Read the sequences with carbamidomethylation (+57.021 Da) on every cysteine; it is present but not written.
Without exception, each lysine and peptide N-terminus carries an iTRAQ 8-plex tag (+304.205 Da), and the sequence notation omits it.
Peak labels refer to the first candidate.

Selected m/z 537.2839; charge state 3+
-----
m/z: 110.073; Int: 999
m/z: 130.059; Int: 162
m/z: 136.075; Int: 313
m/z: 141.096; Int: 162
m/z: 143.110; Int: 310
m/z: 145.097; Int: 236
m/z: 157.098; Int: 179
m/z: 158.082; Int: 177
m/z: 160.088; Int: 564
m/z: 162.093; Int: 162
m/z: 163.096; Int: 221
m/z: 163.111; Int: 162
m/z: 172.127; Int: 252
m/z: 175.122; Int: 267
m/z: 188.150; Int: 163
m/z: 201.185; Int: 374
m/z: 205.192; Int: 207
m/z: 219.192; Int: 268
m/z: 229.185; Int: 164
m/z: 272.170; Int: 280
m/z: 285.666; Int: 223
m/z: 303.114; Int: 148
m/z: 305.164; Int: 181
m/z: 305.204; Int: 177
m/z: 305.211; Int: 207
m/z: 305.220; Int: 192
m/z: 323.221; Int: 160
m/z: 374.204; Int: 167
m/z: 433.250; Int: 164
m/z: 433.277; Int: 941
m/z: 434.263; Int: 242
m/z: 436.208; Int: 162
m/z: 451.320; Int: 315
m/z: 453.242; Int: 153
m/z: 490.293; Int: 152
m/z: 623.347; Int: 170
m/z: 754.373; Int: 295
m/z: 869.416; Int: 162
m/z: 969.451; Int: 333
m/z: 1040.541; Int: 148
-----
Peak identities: 110.073 -> imm. H; 175.122 -> y1; 285.666 -> b2^2; 303.114 -> internal NMG; 305.164 -> y2-NH3; 305.211 -> tag ion; 433.277 -> b1; 436.208 -> y3-NH3; 623.347 -> b3-H2O; 754.373 -> y6; 969.451 -> y8
First choice: QHATNMGIMFR 90%
Formula: C62[13C]7H112N21[15N]O18S2
Calculated monoisotopic mass: 1608.8172 Da
Error: +7.9 ppm
Bond coverage: 5 of 10
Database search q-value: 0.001
From protein: Fumarylacetoacetase (FAH, A0ABI7ZMZ2)
Residues: 132-142
Neutral mass: 1608.830 Da

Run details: Source species: Felis catus. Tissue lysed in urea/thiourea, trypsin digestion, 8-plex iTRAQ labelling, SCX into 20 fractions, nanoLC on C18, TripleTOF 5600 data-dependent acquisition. Digestion: trypsin. The instrument used was TripleTOF 5600.